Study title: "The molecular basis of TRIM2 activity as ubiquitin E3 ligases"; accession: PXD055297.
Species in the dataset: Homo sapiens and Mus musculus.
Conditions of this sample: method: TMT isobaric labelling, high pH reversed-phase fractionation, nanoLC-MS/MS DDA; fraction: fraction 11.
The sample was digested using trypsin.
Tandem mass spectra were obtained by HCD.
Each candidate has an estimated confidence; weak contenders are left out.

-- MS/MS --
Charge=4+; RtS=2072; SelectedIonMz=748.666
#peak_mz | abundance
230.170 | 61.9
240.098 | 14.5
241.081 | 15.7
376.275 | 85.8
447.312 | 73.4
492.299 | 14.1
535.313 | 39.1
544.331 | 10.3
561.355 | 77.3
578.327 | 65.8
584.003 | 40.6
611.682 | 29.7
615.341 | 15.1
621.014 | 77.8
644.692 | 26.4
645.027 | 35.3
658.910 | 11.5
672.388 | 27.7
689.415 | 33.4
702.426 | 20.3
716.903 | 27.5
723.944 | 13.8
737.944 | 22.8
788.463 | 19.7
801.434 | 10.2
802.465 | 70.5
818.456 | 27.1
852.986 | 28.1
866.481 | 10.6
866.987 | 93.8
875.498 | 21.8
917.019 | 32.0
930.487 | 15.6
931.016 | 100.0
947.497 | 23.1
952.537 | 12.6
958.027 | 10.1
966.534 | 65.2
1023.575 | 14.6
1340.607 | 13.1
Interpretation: [+229.1629]-K[+229.1629]K[+229.1629]EENSAEEQALEEQNAK[+229.1629]
Estimated confidence: confident
Other possibilities: none close
Molecular formula: C116[13C]16H219N29[15N]4O44 | Calculated monoisotopic mass: 2990.6332 Da | Intensity explained: 77% | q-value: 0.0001 | Protein: Something about silencing protein 10 (Utp3, Q9JI13) | Species: Mus musculus | Observed mass: 2990.635 Da | Residues whose order the peaks leave open: K1-N5
Ions assigned: cleaved tag at 230.170, y1 at 376.275, y2 at 447.312, b7+++ at 492.299, b8+++ at 535.313, y3-NH3 at 544.331, y3 at 561.355, b9+++ at 578.327, b10+++ at 621.014, b11+++ at 644.692, b11+++ isotope at 645.027, b5++ at 658.910, y4-NH3 at 672.388, y4 at 689.415, b6++ at 702.426, b7++ at 737.944, y5-NH3 at 801.434, b8++ at 802.465, y5 at 818.456, b9++ at 866.987, b10++ at 931.016, y6 at 947.497, b11-NH3++ at 958.027, b11++ at 966.534